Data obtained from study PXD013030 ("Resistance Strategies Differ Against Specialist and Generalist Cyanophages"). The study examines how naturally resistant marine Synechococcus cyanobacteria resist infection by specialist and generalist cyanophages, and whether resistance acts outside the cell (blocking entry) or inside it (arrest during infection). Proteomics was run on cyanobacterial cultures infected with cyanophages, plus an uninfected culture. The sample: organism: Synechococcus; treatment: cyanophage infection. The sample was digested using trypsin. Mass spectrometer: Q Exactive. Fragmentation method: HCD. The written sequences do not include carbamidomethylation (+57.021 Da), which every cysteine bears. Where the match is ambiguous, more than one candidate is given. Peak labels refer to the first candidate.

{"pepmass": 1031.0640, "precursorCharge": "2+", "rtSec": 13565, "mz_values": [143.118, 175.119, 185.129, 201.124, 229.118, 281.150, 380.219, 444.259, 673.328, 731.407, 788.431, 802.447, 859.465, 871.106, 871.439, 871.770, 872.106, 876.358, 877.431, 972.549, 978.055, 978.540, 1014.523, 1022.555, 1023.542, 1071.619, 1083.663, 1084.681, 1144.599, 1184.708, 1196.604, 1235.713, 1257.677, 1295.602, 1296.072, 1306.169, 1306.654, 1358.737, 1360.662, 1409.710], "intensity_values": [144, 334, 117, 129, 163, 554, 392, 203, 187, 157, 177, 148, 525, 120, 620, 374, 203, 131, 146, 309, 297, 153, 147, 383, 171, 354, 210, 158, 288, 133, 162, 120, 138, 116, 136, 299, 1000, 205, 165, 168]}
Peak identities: y9 = 731.41, y10 = 802.45, y11 = 859.47, y12 = 972.55, y13 = 1071.62, y14 = 1184.71, b2 = 185.13, b8 = 877.43, y2-NH3 = 201.12, parent-NH3^2+ = 1022.56
Candidate: AIESTFDLIVLGAGSGGLAAAK
Confidence in the match: 0.90
Monoisotopic mass: 2060.1154 Da
Mass error: -0.9 ppm
Share of listed intensity explained: 24%
Cleavages seen: 7 of 21
Measured neutral mass: 2060.113 Da